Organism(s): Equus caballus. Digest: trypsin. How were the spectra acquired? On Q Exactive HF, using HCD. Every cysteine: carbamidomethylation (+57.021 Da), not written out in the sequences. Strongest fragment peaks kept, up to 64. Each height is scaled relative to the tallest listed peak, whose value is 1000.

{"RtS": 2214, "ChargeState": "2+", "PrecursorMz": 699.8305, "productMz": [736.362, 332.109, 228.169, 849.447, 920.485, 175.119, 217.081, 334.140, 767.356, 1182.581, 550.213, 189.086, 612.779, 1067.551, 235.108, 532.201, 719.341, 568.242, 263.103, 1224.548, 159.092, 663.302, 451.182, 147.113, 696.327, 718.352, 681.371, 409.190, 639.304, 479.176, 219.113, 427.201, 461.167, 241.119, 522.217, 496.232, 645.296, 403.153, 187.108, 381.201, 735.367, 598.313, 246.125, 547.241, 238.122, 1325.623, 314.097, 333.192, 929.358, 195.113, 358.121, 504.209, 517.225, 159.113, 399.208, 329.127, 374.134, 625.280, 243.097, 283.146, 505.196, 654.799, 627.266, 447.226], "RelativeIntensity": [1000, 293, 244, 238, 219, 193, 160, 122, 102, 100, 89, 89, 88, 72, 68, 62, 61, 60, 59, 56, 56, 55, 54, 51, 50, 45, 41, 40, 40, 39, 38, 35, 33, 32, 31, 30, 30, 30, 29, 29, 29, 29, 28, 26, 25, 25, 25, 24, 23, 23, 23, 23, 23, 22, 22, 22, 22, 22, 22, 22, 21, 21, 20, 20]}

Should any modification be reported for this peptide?
No, none to report.

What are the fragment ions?
* 175.12 = y1
* 639.30 = y5
* 736.36 = y6
* 849.45 = y7
* 920.49 = y8
* 1067.55 = y9
* 1182.58 = y10
* 217.08 = b2
* 332.11 = b3
* 479.18 = b4
* 550.21 = b5
* 663.30 = b6
* 1224.55 = b11
* 718.35 = y6-H2O
* 719.34 = y6-NH3
* 314.10 = b3-H2O
* 461.17 = b4-H2O
* 532.20 = b5-H2O
* 645.30 = b6-H2O
* 189.09 = a2
* 451.18 = a4
* 522.22 = a5
* 219.11 = internal-FA
* 235.11 = internal-DF-CO
* 263.10 = internal-DF
* 334.14 = internal-DFA
* 447.23 = internal-DFAL

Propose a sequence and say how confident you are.
SEDFALPSYVDR, 99%

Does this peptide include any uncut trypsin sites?
None present.